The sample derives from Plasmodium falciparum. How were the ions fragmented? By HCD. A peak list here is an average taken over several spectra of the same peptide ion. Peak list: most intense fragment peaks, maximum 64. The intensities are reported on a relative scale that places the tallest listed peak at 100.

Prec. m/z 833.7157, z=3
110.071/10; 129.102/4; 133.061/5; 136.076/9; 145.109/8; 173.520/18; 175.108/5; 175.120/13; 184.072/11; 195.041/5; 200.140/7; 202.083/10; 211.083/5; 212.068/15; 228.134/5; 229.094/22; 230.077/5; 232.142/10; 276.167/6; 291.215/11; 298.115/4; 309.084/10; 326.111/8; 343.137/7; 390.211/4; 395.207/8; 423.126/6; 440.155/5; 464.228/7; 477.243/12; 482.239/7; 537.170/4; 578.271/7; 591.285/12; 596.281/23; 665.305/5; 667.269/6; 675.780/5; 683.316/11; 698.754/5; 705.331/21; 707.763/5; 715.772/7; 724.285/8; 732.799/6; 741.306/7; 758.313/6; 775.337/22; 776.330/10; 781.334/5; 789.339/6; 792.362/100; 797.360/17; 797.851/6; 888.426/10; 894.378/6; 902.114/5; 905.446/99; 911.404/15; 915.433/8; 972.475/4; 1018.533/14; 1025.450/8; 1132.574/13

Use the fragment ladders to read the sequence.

Precursor: m/z 833.7157; charge: 3+; neutral mass: 2498.125 Da.

Series: y; read from: C-terminus; start: water plus a proton (19.018):
y1 175.120: +156.102 = R
y2 276.167: +101.047 = T
y3 390.211: +114.044 = N
y4 477.243: +87.032 = S
y5 591.285: +114.042 = N
y6 705.331: +114.046 = N
y7 792.362: +87.031 = S
y8 905.446: +113.084 = L/I
y9 1018.533: +113.087 = L/I
y10 1132.574: +114.041 = N
MH+ - last y ion: 1366.56 = a gap of unknown composition

b fragments, read from the N-terminus, starting with one proton (1.007):
b1 232.142: +231.135 = S with the terminal +144.10
b2 395.207: +163.065 = Y
b3 482.239: +87.032 = S
b4 596.281: +114.042 = N
b5 683.316: +87.035 = S
b6 797.360: +114.044 = N
b7 911.404: +114.044 = N
b8 1025.450: +114.046 = N

Across the two ladders, b 1025.450 to the complement of y 1132.574: 342.12 = a gap of unknown composition

These singly charged ions give only part of the sequence: [+144.1021]-SYSNSNNN{342.12}NLLSNNSNTR. Leu and Ile weigh the same, so both are written L.

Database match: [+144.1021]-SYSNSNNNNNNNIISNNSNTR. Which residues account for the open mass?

342.12: NNN, 342.129 by calculation
Its calculated mass is 2498.125 Da, and the precursor gives 2498.125.

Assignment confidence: 0.99
Peak labels: y7+ (792.36), y8+ (905.45), b4+ (596.28), internal NN (229.09), y7-NH3+ (775.34), y6+ (705.33), b6+ (797.36), b7+ (911.40), y9+ (1018.53), y1+ (175.12), y10+ (1132.57), y5+ (591.29), y4+ (477.24), internal SN-H2O (184.07), b5+ (683.32), internal SN (202.08), y7-NH3+ isotope (776.33), b1+ (232.14), y8-NH3+ (888.43), Imm-Y (136.08), b2+ (395.21), b8+ (1025.45), intact tag (145.11), b3-H2O+ (464.23), internal NNN (343.14), b3+ (482.24), internal NI-CO (200.14), b4-H2O+ (578.27), b7-NH3+ (894.38), y2+ (276.17), b5-H2O+ (665.31), internal NI (228.13), y3+ (390.21)